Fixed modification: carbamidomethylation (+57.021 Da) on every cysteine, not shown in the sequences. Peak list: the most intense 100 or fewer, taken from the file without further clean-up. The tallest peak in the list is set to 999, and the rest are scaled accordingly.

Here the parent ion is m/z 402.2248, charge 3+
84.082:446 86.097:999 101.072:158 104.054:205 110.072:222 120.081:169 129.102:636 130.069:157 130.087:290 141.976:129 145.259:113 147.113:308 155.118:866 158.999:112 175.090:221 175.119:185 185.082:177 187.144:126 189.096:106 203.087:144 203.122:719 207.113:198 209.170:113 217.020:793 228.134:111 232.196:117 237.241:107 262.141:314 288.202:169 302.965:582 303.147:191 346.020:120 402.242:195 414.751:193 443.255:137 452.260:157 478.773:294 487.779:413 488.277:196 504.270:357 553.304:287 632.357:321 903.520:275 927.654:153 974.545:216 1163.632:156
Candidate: VMAGTLKLEDK (prob. 99%)
Explained intensity: 56%
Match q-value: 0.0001
Protein's organism: Homo sapiens
Annotation: y1 +K (147.113), y2 +D (262.141), y4 +LE (504.270), y5 +K (632.357), y8 +GTL (903.520), y8^2+ (452.260), y9 +A (974.545), y9^2+ (487.779), y10^2+ +M (553.304), y1-H2O (129.102), y1-NH3 (130.087), y7-H2O^2+ (414.751), y8-H2O^2+ (443.255), y9-H2O^2+ (478.773), a2 (203.122), int(MA-CO) (175.090), int(MA) (203.087), imm K-NH3 (84.082), imm L/I (86.097), imm M (104.054), y9^2+ iso1 (488.277)

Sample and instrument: The sample is from Homo sapiens. Whole cell NP-40 extracts; FLAG M2 agarose immunoprecipitation; on-bead trypsin digestion after reduction/alkylation; nanoLC C18 25 cm, 50-min gradient; Q Exactive HF data-dependent top10 acquisition, label free. Sample conditions: strain: HEK293; material: cells; extract: FLAG immunoprecipitation. The proteins had been digested by trypsin. MS2 spectra: HCD, acquired on Q Exactive HF.